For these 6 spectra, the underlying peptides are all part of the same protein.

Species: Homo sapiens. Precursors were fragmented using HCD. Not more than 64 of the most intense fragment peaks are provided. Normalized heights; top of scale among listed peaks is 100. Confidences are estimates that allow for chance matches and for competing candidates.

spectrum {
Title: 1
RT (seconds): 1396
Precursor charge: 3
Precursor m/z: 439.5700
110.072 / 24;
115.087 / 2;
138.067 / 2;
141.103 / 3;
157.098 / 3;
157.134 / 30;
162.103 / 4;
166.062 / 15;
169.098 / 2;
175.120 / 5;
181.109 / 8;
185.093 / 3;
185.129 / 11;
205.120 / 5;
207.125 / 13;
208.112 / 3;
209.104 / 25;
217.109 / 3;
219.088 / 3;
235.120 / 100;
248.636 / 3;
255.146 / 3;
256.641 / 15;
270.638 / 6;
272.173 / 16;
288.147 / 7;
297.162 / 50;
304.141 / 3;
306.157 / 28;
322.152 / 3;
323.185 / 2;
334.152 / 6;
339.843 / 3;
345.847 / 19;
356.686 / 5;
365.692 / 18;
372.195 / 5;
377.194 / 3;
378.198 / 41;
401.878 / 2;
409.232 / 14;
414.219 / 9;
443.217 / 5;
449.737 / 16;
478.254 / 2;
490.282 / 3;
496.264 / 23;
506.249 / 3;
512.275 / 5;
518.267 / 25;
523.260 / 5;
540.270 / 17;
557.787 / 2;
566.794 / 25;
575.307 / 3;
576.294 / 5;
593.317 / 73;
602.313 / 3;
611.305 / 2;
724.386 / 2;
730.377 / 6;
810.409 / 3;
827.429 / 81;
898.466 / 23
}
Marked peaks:
mz,ion
235.120,internal PH
827.429,y7+
593.317,y5+
297.162,y5++
378.198,y10+++
157.134,a2+
306.157,internal APH
209.104,internal HA
518.267,y9++
566.794,y10++
110.072,imm(H)
898.466,y8+
496.264,y4+
345.847,y9+++
365.692,y6++
540.270,internal PHAPH
272.173,y2+
449.737,y8++
409.232,y3+
207.125,internal PH-CO
185.129,b2+
414.219,y7++
181.109,internal HA-CO
730.377,y6+
443.217,internal HAPH
205.120,y3++
576.294,y5-NH3+
356.686,y6-H2O++
175.120,y1+
255.146,y2-NH3+
248.636,y4++
575.307,y5-H2O+
377.194,internal APHA
490.282,b5+
810.409,y7-NH3+
185.093,internal PS
304.141,internal HPS-H2O
322.152,internal HPS
602.313,y11++
157.098,internal PS-CO
141.103,internal AP-CO
401.878,y11+++
169.098,internal AP
478.254,y4-H2O+
724.386,b7+
557.787,y10-H2O++
Interpretation: LAPHAPHPSHPR
Conf.: highly likely, 90%
Runners-up: n/a

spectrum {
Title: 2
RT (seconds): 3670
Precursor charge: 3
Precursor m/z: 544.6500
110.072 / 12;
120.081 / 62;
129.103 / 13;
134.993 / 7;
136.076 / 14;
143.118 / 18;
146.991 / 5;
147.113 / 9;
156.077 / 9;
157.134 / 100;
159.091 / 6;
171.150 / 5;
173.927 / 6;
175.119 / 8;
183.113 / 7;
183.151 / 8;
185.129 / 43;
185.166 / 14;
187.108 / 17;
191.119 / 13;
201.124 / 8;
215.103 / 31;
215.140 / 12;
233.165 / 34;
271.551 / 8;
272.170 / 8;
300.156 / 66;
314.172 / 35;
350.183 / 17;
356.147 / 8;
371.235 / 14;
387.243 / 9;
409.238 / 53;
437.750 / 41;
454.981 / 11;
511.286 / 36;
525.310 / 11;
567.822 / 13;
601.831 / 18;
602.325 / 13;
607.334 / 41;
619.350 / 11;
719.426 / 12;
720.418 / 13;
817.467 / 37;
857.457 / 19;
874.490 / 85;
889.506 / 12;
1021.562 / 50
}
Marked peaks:
mz,ion
157.134,a2+
874.490,y8+
300.156,b3+
120.081,imm(F)
409.238,y7++
1021.562,y9+
185.129,b2+
607.334,y5+
437.750,y8++
817.467,y7+
511.286,y9++
314.172,internal DVV
215.103,internal DV
857.457,y8-NH3+
350.183,y3+
187.108,internal DV-CO
720.418,y6+
567.822,y10++
110.072,imm(H)
215.140,internal LT
156.077,y1+
Interpretation: ALDVVLFGPLTRPPH
Conf.: almost certain, 99%
Runners-up: n/a

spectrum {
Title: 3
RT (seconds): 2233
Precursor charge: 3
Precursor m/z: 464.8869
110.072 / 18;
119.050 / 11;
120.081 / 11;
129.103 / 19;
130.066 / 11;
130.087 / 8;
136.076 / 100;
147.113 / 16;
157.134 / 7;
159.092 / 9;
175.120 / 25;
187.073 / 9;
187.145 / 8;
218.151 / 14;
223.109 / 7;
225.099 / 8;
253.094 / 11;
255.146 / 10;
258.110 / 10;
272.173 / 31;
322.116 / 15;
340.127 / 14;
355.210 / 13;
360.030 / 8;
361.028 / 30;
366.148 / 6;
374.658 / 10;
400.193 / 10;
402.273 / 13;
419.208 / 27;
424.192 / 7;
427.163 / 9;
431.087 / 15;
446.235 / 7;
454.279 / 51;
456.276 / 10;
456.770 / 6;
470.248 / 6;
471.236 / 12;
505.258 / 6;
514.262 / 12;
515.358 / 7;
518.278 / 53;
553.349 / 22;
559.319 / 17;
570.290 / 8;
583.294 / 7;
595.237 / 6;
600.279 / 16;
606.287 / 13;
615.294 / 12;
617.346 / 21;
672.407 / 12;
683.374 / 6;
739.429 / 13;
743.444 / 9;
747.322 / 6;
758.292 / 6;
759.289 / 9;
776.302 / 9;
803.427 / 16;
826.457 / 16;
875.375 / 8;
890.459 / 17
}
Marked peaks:
mz,ion
136.076,imm(Y)
518.278,y4+
454.279,y4-CH4SO+
272.173,y2+
419.208,y3+
175.120,y1+
553.349,y5-CH4SO+
617.346,y5+
110.072,imm(H)
890.459,y7+
803.427,y6+
826.457,y7-CH4SO+
322.116,internal SDH-H2O
340.127,internal SDH
355.210,y3-CH4SO+
739.429,y6-CH4SO+
606.287,y10-H2O++
514.262,y8++
615.294,y10++
253.094,internal DH
255.146,y2-NH3+
776.302,b6+
159.092,imm(W)
875.375,b7+
225.099,internal HS
223.109,a2+
583.294,y10-CH4SO++
758.292,b6-H2O+
505.258,y8-H2O++
Interpretation: YSDHSWVVM[Oxidation]PR
Conf.: almost certain, 99%
Runners-up: n/a

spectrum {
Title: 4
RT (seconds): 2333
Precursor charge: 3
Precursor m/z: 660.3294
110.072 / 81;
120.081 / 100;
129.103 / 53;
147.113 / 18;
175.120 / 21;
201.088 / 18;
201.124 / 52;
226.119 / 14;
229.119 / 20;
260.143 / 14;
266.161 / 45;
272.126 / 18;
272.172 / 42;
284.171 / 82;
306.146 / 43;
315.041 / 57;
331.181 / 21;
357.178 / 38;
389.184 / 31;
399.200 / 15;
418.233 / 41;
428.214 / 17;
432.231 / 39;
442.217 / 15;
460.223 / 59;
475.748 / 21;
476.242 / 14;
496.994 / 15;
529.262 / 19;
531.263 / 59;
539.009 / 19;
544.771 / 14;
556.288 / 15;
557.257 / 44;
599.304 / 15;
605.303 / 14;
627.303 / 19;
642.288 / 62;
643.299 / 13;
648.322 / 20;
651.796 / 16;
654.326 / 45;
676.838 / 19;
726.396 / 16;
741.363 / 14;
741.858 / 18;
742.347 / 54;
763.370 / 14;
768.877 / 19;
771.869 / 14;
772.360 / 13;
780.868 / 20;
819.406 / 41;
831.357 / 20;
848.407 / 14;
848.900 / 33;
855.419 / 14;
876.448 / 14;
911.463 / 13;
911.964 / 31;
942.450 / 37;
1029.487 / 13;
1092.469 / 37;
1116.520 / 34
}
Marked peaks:
mz,ion
120.081,imm(F)
284.171,y2+
110.072,imm(H)
742.347,y6+
129.103,y1-H2O+
201.124,internal SL
654.326,p-H2O+++
266.161,y2-H2O+
306.146,b3+
432.231,b8++
942.450,y8+
1116.520,y10+
475.748,b9++
229.119,internal LD
780.868,y14++
676.838,b13++
627.303,y5+
741.858,b14++ isotope
147.113,y1+
428.214,y7++
726.396,b7+
556.288,b5+
399.200,y3+
741.363,b14++
848.407,b16++
855.419,y7+
771.869,y14-H2O++
772.360,y14-NH3++
1029.487,y9+
Interpretation: FGTLHVAHSSSLDEVDHK
Conf.: almost certain, 99%
Runners-up: n/a

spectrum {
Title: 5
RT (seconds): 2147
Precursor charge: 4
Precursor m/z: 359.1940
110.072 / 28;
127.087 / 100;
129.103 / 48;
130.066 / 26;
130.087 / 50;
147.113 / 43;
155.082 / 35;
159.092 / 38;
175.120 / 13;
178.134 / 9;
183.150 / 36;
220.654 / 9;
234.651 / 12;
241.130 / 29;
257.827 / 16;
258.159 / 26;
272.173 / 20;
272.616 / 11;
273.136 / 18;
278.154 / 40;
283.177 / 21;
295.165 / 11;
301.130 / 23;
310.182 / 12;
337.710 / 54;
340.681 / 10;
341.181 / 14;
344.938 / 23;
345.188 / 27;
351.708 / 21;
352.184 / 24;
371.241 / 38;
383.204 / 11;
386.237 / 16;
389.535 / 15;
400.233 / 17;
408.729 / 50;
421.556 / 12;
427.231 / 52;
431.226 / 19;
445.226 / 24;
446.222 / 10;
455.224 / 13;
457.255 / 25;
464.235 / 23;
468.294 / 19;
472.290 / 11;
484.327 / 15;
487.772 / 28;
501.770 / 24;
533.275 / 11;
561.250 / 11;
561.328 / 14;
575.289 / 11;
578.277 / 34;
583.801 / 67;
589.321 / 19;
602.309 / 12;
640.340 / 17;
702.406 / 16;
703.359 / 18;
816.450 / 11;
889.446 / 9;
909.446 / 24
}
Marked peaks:
mz,ion
127.087,a2+
583.801,y9++
427.231,y10+++
130.087,y1-NH3+
129.103,y1-H2O+
147.113,y1+
278.154,y2+
371.241,internal LTR
159.092,imm(W)
155.082,b2+
578.277,y4+
110.072,imm(H)
345.188,y11++++ isotope
258.159,internal TR
909.446,y7+
301.130,internal NW
464.235,y3+
344.938,y11++++
468.294,internal PLTR
273.136,internal NW-CO
640.340,y10++
389.535,y9+++
455.224,y7++
533.275,y8++
575.289,y9-NH3++
561.250,y4-NH3+
446.222,y3-H2O+
Interpretation: GPLTRPPHNWMK
Conf.: almost certain, 99%
Runners-up: n/a

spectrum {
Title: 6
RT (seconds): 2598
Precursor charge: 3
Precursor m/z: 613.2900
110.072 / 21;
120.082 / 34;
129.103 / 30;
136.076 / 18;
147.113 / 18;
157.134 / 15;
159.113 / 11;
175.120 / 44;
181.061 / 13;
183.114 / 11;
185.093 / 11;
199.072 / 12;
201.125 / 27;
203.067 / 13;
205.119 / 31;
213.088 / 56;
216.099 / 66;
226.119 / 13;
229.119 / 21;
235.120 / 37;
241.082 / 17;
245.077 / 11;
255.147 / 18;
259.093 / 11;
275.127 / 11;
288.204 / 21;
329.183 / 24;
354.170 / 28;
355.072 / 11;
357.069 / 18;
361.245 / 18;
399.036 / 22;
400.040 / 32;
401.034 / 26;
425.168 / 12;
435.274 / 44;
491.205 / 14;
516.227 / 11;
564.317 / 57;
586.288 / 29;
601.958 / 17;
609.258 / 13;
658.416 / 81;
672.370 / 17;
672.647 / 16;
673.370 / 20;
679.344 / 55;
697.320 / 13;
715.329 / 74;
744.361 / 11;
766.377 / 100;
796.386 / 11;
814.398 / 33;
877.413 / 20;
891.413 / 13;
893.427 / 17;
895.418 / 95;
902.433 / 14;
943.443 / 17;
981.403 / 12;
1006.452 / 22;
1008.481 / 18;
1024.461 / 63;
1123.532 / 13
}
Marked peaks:
mz,ion
766.377,y6+
895.418,y7+
715.329,b7+
1024.461,y8+
564.317,y4+
679.344,y5+
435.274,y3+
175.120,y1+
120.082,imm(F)
814.398,b8+
586.288,b6+
201.125,internal EV-CO
1006.452,y8-H2O+
288.204,y2+
229.119,internal EV
877.413,y7-H2O+
943.443,b9+
241.082,internal EE-H2O
226.119,b2-H2O+
697.320,b7-H2O+
1123.532,y9+
203.067,internal SD
259.093,internal EE
245.077,internal DE
796.386,b8-H2O+
Interpretation: DKDGGIEVEESDEFIR
Conf.: almost certain, 98%
Runners-up: n/a

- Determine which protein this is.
  Stromal interaction molecule 2 (STIM2, Q9P246).

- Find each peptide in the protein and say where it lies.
  DKDGGIEVEESDEFIR (82-97), ALDVVLFGPLTRPPH (198-212), GPLTRPPHNWMK (205-216), FGTLHVAHSSSLDEVDHK (395-412), YSDHSWVVMPR (459-469), LAPHAPHPSHPR (531-542).

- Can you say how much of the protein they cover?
  Sequence coverage is 10% (76 of 746 residues).